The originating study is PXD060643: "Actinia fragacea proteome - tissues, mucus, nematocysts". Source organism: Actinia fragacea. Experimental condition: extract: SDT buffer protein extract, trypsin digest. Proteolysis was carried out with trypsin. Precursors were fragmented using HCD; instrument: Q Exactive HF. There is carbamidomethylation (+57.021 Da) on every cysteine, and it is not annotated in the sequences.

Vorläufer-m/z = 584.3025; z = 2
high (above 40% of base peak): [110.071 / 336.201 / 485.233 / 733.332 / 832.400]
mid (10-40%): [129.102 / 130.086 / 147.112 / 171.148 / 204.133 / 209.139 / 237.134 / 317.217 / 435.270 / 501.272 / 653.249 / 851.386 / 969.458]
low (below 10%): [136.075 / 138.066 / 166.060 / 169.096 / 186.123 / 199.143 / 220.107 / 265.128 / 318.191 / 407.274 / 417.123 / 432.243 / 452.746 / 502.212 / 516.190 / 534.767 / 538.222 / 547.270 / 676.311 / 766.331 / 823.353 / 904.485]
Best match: VVHVGEDDLGK
Conf.: very strong, 99%
Mods: none | Formula: C50H82N14O18 | Bonds covered: 10 of 10 | Protein: Superoxide dismutase [Cu-Zn] (LOC116305326, A0A6P8IYQ1) | Residues: 117-127
What each peak is:
* 485.233 = y9 2+
* 733.332 = y7
* 336.201 = b3
* 110.071 = immonium H
* 832.400 = y8
* 204.133 = y2
* 237.134 = internal VH
* 317.217 = y3
* 209.139 = internal VH-CO
* 171.148 = a2
* 969.458 = y9
* 129.102 = y1-H2O
* 147.112 = y1
* 851.386 = b8
* 130.086 = y1-NH3
* 435.270 = b4
* 186.123 = y2-H2O
* 432.243 = y4
* 534.767 = y10 2+
* 318.191 = b3-H2O
* 547.270 = y5
* 199.143 = b2
* 417.123 = internal GEDD
* 407.274 = a4
* 676.311 = y6